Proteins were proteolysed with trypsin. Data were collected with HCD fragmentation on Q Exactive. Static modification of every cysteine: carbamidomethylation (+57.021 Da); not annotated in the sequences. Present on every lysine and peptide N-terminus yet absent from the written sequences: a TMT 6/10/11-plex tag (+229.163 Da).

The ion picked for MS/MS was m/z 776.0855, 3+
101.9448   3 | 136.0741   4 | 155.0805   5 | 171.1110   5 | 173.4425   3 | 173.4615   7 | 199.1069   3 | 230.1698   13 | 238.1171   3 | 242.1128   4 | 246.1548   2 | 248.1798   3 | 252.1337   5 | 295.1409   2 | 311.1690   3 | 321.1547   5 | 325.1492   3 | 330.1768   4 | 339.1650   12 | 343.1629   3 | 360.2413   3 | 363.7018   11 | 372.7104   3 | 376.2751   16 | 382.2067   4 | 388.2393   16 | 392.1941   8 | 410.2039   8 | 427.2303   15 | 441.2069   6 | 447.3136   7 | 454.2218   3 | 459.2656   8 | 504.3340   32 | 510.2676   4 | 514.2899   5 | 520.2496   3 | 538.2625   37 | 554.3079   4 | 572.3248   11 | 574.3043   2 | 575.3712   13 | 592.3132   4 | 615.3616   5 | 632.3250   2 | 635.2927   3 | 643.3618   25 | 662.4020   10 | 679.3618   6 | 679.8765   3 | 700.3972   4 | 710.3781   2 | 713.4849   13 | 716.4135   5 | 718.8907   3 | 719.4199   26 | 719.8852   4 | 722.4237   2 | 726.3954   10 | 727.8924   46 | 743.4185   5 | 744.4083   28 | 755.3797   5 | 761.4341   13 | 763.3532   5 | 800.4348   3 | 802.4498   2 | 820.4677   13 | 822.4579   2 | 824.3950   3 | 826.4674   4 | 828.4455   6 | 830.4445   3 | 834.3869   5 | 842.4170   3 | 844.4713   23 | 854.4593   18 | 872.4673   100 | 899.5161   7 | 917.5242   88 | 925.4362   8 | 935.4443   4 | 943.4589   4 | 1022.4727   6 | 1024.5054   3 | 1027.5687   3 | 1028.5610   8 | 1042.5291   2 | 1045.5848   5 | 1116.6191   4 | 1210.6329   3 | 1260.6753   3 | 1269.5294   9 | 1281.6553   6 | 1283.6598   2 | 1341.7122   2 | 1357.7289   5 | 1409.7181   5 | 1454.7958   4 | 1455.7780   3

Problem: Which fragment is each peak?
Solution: 376.2751 y1; 447.3136 y2; 504.3340 y3; 575.3712 y4; 662.4020 y5; 719.4199 y6; 820.4677 y7; 917.5242 y8; 459.2656 y8^2+; 1045.5848 y9; 1116.6191 y10; 1260.6753 y12; 1357.7289 y13; 679.3618 y13^2+; 727.8924 y14^2+; 388.2393 b2; 572.3248 b4; 643.3618 b5; 744.4083 b6; 872.4673 b7; 1210.6329 b11; 1281.6553 b12; 1409.7181 b13; 899.5161 y8-H2O; 1027.5687 y9-H2O; 1028.5610 y9-NH3; 514.2899 y9-H2O^2+; 718.8907 y14-H2O^2+; 554.3079 b4-H2O; 726.3954 b6-H2O; 854.4593 b7-H2O; 360.2413 a2; 615.3616 a5; 716.4135 a6; 844.4713 a7; 155.0805 int(PG); 171.1110 int(TP-CO); 199.1069 int(TP); 242.1128 int(PGS); 252.1337 int(PPG); 339.1650 int(PPGS); 343.1629 int(PTGS); 410.2039 int(PPGSA); 441.2069 int(PGSAQ); 538.2625 int(PPGSAQ); 230.1698 tag ion

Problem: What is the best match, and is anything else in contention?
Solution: GTPSATQPPGSAQPTGSAGAK, probability 0.99

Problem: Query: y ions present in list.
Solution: y1, y2, y3, y4, y5, y6, y7, y8, y9, y10, y12, y13 and y14.

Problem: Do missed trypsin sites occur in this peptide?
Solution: No missed sites.